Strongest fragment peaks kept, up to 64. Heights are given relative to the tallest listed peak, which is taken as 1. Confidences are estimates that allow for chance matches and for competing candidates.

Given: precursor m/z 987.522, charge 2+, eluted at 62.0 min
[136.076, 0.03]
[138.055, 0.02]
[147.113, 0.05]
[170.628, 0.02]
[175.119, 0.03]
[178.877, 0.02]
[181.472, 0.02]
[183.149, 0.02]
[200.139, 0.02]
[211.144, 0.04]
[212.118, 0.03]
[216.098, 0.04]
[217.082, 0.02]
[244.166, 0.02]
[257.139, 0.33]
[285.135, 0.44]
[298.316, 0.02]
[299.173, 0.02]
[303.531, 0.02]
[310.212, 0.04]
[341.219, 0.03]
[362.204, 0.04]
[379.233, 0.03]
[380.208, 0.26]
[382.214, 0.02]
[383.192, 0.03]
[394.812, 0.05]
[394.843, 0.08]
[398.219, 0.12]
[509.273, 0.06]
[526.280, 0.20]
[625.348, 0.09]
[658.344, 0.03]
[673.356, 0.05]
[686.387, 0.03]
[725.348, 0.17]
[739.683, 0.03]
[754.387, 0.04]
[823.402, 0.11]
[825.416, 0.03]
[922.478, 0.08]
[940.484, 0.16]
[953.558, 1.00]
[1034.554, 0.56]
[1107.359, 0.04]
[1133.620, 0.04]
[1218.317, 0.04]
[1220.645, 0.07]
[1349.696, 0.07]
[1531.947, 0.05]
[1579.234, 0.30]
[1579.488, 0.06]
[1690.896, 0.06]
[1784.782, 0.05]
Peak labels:
y9: 1034.554
b2: 285.135
a2: 257.139
b3-H2O: 380.208
b4: 526.280
y6: 725.348
b8: 940.484
b3: 398.219
b5: 625.348
b8-H2O: 922.478
y12: 1349.696
y11: 1220.645
y4: 509.273
int(PLVSEF): 673.356
y1: 147.113
y3: 362.204
b6: 754.387
int(SQ): 216.098
int(VPL): 310.212
y10: 1133.620
int(PL): 211.144
int(IQV): 341.219
int(PL-CO): 183.149
int(ES): 217.082
Call: HFIQVESVPLVSEFSQK (prob. 99%)
Calculated monoisotopic mass: 1973.0258 Da; Backbone bonds with an ion: 11 of 16; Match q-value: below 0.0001; Precursor neutral mass: 1973.029 Da

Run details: Organism(s): Schistosoma mansoni. The protease used was trypsin.